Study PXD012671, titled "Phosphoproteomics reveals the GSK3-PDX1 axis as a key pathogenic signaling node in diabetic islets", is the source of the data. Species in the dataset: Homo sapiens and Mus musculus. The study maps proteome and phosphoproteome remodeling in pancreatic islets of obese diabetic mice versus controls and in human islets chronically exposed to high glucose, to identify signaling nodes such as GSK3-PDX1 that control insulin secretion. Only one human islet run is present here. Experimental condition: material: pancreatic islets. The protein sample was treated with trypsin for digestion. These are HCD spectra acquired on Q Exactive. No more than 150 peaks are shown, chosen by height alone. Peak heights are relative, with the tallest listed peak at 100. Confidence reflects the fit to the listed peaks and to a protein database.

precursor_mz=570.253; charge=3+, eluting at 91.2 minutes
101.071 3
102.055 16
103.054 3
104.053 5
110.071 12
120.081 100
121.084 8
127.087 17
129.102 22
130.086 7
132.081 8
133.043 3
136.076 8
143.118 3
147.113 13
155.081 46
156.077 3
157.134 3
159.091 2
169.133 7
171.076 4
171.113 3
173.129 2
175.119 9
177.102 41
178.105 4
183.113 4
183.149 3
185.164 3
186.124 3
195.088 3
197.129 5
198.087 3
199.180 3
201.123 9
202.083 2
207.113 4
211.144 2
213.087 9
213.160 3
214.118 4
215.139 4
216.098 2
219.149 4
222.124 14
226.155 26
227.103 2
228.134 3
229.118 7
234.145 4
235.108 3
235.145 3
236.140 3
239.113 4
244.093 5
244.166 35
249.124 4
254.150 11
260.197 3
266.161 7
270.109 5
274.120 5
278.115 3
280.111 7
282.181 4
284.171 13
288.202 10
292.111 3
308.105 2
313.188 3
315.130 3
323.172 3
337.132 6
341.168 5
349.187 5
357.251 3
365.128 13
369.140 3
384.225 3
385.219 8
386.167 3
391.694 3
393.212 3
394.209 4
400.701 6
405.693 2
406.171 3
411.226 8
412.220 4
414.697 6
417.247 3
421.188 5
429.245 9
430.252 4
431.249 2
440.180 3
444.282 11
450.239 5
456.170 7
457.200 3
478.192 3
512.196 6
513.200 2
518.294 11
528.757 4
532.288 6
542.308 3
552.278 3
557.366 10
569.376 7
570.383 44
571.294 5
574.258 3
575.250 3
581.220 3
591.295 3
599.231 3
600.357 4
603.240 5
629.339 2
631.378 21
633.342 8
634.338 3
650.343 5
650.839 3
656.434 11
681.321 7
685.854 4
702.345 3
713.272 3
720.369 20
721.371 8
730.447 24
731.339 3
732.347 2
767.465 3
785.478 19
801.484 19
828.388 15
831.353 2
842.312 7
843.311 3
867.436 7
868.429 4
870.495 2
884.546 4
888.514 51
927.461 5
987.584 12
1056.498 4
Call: (cam)-FC(cam)FSNEFSTFTHK [likely]
Assignments: 147.113 -> y1, 284.171 -> y2, 385.219 -> y3, 532.288 -> y4, 633.342 -> y5, 720.369 -> y6, 867.436 -> y7, 365.128 -> b2, 512.196 -> b3, 599.231 -> b4, 713.272 -> b5, 842.312 -> b6, 129.102 -> y1-H2O, 130.086 -> y1-NH3, 266.161 -> y2-H2O, 581.220 -> b4-H2O, 177.102 -> a1, 337.132 -> a2, 478.192 -> int. FSNE, 102.055 -> E immonium, 110.071 -> H immonium, 120.081 -> F immonium, 133.043 -> C(cam) immonium, 121.084 -> F immonium 13C, 178.105 -> a1 13C, 513.200 -> b3 13C, 721.371 -> y6 13C, 843.311 -> b6 13C